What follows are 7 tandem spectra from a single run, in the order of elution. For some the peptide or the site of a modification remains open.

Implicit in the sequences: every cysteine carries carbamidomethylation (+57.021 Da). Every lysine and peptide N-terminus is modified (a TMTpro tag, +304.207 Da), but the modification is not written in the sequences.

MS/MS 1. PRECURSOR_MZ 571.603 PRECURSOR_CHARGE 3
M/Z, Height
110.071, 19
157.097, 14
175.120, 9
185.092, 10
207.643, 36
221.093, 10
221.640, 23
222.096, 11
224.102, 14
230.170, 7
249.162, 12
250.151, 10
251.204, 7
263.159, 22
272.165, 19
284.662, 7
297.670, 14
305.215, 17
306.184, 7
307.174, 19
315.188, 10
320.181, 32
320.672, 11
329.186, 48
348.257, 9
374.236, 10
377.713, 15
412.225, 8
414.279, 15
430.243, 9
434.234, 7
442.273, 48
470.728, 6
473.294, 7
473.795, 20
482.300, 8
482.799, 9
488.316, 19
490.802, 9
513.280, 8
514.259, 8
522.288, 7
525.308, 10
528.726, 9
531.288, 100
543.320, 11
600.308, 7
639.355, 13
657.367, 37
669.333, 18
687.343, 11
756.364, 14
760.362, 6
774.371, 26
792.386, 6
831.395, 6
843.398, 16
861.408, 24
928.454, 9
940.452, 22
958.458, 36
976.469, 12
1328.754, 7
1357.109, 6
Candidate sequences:
* HTNPS(ph)SSSPGTRT [tentative, 50%]
* HTNPSSSS(ph)PGTRT [tentative, 40%]
These differ only in where the modification sits.
Observed mass: 1711.787 Da
Ion assignments (best match):
110.071,immonium H
157.097,SP-CO internal
185.092,SP internal
221.640,b1 2+
263.159,b2-H2O 2+
272.165,b2 2+
305.215,tag ion
320.181,b3-H2O 2+
320.672,b3-NH3 2+
329.186,b3 2+
377.713,b4 2+
412.225,b5-H3PO4 2+
414.279,a1
434.234,y4
442.273,b1
513.280,y5-H2O
514.259,y5-NH3
525.308,b2-H2O
528.726,y10 2+
531.288,y5
543.320,b2
600.308,y6-H2O
639.355,b3-H2O
657.367,b3
687.343,y7-H2O
774.371,y8-H2O
792.386,y8
861.408,y9-H3PO4
958.458,y10-H3PO4

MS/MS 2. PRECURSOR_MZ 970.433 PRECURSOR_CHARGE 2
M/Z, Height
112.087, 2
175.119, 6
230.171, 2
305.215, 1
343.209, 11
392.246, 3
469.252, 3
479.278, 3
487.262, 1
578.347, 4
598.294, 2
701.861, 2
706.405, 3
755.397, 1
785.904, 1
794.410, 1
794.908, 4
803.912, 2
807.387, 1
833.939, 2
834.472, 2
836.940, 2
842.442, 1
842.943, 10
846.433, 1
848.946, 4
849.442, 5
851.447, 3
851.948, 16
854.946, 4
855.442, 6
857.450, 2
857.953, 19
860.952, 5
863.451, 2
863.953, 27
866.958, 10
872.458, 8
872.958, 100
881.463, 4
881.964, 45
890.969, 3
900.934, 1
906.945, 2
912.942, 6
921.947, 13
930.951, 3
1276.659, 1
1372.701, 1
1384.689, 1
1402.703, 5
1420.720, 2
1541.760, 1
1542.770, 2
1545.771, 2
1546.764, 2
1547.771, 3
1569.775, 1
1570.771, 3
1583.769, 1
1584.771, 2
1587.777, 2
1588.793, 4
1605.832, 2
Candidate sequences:
* SSVQGAS(ph)SREGS(ph)PAR [tentative, 45%]
* SSVQGASS(ph)REGS(ph)PAR [doubtful, 35%]
* SSVQGAS(ph)S(ph)REGSPAR [doubtful, 10%]
These differ only in where the modification sits.
Observed mass: 1938.851 Da
Ion assignments (best match):
112.087,immonium R-NH3
175.119,y1
305.215,tag ion
343.209,y3
392.246,b1
469.252,y5-H3PO4
479.278,b2
578.347,b3
598.294,y6-H3PO4
706.405,b4

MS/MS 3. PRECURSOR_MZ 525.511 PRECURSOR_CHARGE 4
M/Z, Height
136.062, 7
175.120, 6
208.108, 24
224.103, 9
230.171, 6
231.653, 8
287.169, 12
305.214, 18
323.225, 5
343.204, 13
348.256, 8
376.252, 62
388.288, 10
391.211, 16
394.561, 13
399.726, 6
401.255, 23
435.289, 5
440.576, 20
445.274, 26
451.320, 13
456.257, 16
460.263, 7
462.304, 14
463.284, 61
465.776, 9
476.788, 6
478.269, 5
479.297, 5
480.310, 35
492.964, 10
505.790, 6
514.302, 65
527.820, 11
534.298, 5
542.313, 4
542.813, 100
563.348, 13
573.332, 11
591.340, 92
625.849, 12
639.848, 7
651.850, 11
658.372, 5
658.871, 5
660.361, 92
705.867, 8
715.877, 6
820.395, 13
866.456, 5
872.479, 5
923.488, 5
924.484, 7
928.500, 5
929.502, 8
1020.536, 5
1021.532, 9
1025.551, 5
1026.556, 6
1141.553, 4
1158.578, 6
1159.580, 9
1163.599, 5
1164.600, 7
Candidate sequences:
* ASQCS(ph)PGPEGHRK [fairly confident, 90%]
Elemental formula: C72[13C]14H142N23[15N]4O29PS | Observed mass: 2098.015 Da | Order not shown by the fragments: C4-S5, G10-R12
Ion assignments:
305.214,tag ion
343.204,y6 3+
348.256,a1
376.252,b1
394.561,y8 3+
401.255,y4 2+
435.289,a2
445.274,b2-H2O
451.320,y1
463.284,b2
465.776,y5 2+
505.790,y6-NH3 2+
514.302,y6 2+
534.298,y7-NH3 2+
542.813,y7 2+
563.348,a3
573.332,b3-H2O
591.340,b3
625.849,y9-H3PO4 2+
705.867,y10-H3PO4 2+
820.395,b5-H3PO4

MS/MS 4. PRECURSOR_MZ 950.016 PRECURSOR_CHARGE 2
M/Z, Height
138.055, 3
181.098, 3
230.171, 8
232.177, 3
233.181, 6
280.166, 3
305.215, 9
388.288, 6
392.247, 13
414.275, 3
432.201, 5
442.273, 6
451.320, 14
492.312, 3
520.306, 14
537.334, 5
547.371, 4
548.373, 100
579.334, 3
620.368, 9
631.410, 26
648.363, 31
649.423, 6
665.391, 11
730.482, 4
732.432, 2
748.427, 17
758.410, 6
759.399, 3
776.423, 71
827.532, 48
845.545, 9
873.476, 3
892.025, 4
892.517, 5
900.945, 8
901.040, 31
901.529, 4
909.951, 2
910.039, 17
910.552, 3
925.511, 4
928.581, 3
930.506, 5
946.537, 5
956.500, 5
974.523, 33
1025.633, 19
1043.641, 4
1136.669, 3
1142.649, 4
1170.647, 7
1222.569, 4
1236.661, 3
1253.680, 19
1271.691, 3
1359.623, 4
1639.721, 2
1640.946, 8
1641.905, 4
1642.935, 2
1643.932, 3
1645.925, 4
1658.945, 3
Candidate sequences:
* SQQQPTPVT(ph)PK [confident, 99%]
Elemental formula: C68[13C]14H138N17[15N]4O27P | Observed mass: 1898.017 Da | Order not shown by the fragments: P7-V8
Ion assignments:
305.215,tag ion
392.247,b1
451.320,y1
492.312,a2
520.306,b2
548.373,y2
620.368,a3
631.410,y3-H3PO4
648.363,b3
730.482,y4-H3PO4
748.427,a4
758.410,b4-H2O
759.399,b4-NH3
776.423,b4
827.532,y5-H3PO4
873.476,b5
925.511,y5
928.581,y6-H3PO4
974.523,b6
1025.633,y7-H3PO4
1142.649,a8
1170.647,b8
1253.680,b9-H3PO4

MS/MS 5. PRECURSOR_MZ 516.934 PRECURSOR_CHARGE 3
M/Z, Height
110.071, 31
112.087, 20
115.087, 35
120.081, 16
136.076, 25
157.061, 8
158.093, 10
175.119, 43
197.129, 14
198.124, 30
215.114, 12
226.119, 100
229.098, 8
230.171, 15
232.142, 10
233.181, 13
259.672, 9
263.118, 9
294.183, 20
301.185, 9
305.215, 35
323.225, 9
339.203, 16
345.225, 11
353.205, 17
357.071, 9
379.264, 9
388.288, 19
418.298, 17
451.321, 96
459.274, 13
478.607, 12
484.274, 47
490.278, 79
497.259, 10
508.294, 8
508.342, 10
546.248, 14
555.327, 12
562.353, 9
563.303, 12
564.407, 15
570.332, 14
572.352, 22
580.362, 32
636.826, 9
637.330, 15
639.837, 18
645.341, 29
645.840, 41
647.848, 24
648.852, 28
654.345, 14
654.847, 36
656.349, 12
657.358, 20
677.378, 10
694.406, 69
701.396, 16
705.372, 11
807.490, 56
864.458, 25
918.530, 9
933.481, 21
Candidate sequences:
* GRS(ph)YENLLGR [confident, 99%]
Elemental formula: C57[13C]7H107N18[15N]2O22P | Observed mass: 1547.780 Da | Order not shown by the fragments: G1-R2
Ion assignments:
112.087,immonium R-NH3
136.076,immonium Y
158.093,y1-NH3
175.119,y1
215.114,y2-NH3
232.142,y2
259.672,b2 2+
294.183,b3-H3PO4 2+
305.215,tag ion
345.225,y3
484.274,parent-H3PO4 3+
497.259,b6-H3PO4 2+
546.248,b6 2+
555.327,y5-NH3
572.352,y5
701.396,y6
864.458,y7
933.481,y8-H3PO4

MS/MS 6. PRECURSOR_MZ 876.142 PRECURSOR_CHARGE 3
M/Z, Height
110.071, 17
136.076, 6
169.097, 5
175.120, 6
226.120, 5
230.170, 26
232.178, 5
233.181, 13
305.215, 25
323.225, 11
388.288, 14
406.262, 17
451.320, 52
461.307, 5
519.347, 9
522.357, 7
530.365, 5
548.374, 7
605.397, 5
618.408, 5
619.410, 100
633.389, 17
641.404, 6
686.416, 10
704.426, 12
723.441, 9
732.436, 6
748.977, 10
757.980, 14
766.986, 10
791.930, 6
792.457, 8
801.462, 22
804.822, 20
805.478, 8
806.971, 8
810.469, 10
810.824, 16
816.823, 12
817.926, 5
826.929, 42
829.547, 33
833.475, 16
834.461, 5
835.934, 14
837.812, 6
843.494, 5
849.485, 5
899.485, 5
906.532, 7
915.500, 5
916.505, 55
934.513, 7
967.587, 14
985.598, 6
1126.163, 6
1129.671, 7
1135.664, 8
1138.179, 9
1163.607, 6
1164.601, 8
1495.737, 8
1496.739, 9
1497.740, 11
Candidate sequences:
* TLNAET(ph)PKSS(ph)PLPAK [fairly confident, 85%]
* TLNAET(ph)PKS(ph)SPLPAK [doubtful, 15%]
These differ only in where the modification sits.
Elemental formula: C92[13C]21H193N21[15N]6O38P2 | Observed mass: 2625.404 Da | Order not shown by the fragments: P7-S10, P11-L12
Ion assignments (best match):
169.097,PA internal
305.215,tag ion
406.262,b1
451.320,y1
519.347,b2
522.357,y2
530.365,PK internal
605.397,a3
619.410,y3
633.389,b3
686.416,b4-H2O
704.426,b4
723.441,b8-H3PO4 2+
757.980,y9-H3PO4 2+
805.478,a5
806.971,y9 2+
829.547,y5
833.475,b5
916.505,b6-H3PO4
985.598,y7-H3PO4

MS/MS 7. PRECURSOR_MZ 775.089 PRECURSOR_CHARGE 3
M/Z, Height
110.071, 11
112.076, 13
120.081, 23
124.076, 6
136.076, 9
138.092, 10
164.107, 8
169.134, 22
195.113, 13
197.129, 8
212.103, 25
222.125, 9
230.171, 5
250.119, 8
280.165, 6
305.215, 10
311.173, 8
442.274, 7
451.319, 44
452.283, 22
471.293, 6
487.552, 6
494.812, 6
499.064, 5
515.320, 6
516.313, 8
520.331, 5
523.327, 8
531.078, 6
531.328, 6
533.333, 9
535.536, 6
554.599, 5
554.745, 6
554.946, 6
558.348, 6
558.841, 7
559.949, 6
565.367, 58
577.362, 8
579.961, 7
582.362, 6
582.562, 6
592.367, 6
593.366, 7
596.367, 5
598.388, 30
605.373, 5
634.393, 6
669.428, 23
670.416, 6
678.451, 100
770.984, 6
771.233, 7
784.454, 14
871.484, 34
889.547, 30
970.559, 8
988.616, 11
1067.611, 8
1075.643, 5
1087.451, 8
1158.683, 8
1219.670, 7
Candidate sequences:
* FILPNVST(ph)PVSDAFK [fairly confident, 90%]
* FILPNVS(ph)TPVSDAFK [doubtful, 10%]
These differ only in where the modification sits.
Elemental formula: C93[13C]14H170N19[15N]4O31P | Observed mass: 2322.245 Da | Order not shown by the fragments: P4-N5
Ion assignments (best match):
120.081,immonium F
169.134,PV-CO internal
197.129,PV internal
212.103,PN internal
305.215,tag ion
311.173,PNV internal
451.319,y1
452.283,b1
565.367,b2
598.388,y2
669.428,y3
678.451,b3
784.454,y4
871.484,y5
889.547,b5
970.559,y6
988.616,b6
1067.611,y7
1075.643,b7
1158.683,b8-H3PO4

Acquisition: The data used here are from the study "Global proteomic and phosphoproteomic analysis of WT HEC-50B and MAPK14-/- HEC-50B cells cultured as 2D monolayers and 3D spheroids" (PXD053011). The sample derives from Homo sapiens. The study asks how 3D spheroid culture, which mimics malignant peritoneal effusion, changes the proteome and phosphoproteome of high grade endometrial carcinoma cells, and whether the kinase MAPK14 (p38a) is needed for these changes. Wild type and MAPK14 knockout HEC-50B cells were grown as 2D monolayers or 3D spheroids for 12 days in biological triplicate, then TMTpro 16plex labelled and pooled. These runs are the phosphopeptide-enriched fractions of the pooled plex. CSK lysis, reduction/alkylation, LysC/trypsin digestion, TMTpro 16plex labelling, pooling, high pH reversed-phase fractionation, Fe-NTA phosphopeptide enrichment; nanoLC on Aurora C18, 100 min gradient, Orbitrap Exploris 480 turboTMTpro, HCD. The sample: strain: HEC-50B; material: cells; time: 12 days culture; extract: phosphopeptides (Fe-NTA enrichment); mixed conditions: wild type and MAPK14 knockout, 2D monolayer and 3D spheroid; fraction: 3. Cleaved with trypsin. Measured on Orbitrap Exploris 480 (HCD).